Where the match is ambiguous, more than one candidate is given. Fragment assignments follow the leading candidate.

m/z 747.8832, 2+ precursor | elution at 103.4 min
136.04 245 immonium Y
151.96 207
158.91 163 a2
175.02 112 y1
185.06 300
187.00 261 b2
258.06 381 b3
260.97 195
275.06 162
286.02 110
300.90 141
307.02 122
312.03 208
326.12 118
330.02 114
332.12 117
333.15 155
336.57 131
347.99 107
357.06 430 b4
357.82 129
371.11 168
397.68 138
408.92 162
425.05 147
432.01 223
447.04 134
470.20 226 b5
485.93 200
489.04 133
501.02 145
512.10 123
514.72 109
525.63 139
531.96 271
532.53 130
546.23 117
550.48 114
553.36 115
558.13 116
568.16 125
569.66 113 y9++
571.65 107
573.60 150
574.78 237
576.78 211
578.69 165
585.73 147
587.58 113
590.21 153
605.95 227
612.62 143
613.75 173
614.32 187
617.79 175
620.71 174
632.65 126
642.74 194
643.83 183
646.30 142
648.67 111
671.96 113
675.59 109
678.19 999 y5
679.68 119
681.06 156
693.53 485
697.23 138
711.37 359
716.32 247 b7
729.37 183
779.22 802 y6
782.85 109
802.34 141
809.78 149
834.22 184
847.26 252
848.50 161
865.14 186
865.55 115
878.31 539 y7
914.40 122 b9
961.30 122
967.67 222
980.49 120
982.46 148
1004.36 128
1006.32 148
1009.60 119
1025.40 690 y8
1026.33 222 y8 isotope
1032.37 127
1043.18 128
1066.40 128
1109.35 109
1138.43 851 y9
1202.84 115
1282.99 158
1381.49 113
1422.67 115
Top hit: ADAVLFVTPEYNR
Estimated confidence: very high
Next best: none found
Monoisotopic mass: 1493.7514 Da
Precursor error: +0.3 ppm
Share of listed intensity explained: 33%
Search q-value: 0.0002
Protein: Acyl carrier protein phosphodiesterase (H16_A2290, Q0K9D5)
Position in protein: 70-82
Observed mass: 1493.752 Da
Residues whose order the peaks leave open: A1-D2, E10-N12

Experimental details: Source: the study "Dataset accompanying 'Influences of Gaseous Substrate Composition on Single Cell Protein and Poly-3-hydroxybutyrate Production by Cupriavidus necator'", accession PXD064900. The biological source of the sample is Cupriavidus necator H16. Experimental condition: strain: H16 (ATCC 17699); material: cell pellet; medium: defined minimal medium DSM 55 modified. The sample was digested using trypsin. Spectra from Orbitrap Fusion Lumos. The fragment scans are low resolution (about ±0.5 m/z).